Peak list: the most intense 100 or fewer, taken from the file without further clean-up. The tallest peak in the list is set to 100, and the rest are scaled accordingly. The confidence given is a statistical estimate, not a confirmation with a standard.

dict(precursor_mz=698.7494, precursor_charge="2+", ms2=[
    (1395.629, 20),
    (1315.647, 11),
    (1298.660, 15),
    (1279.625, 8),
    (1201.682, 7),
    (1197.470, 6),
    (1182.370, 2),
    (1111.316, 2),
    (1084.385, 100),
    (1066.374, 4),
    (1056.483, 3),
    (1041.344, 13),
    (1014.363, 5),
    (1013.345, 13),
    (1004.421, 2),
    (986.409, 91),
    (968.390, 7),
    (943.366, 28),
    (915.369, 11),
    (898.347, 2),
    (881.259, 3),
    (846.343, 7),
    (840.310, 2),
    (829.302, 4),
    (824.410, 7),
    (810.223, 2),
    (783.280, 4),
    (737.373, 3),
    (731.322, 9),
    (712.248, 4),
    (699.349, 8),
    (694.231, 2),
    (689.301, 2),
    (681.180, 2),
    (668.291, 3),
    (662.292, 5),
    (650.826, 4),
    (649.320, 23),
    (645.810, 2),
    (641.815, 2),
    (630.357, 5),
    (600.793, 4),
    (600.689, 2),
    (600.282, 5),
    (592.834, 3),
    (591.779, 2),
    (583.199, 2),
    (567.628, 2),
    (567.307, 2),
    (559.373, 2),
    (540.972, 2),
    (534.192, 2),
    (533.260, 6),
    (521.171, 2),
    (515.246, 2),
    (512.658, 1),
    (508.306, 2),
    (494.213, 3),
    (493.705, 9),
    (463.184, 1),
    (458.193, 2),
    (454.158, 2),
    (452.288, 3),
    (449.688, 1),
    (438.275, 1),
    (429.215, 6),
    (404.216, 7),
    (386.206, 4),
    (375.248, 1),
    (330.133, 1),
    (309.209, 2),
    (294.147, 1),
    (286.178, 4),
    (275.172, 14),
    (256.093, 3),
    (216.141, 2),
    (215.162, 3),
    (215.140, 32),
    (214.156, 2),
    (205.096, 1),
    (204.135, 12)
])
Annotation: y10-H3PO4 at 1084.385 | b2 at 215.140 | y3 at 275.172 | y9-H3PO4 at 1013.345 | y2 at 204.135 | y7-H3PO4 at 731.322 | y8-H3PO4 at 846.343 | y4 at 404.216 | y11-H3PO4 at 1197.470 | y5 at 533.260 | y7 at 829.302 | y4-H2O at 386.206 | b3 at 286.178 | y10 at 1182.370 | b2 isotope at 216.141 | y5-H2O at 515.246 | int EEA at 330.133
Peptide call: TIAS(+79.97)DS(+79.97)EEEAGK, probability 99%
Mods: phosphorylation on S4 and phosphorylation on S6; Calculated mass: 1395.4844 Da; Explained intensity: 37%; Cleavages seen: 7 of 11; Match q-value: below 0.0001; Taxon: Homo sapiens; Residues whose order the peaks leave open: T1-I2, S4-D5, S6-E7, G11-K12

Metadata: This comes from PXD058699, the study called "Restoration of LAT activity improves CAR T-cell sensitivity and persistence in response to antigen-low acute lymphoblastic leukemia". Origin (species): Homo sapiens. Proteins were digested with trypsin. The instrument used was Q Exactive HF-X. The software merged each recognised isotope cluster into one peak at charge 1.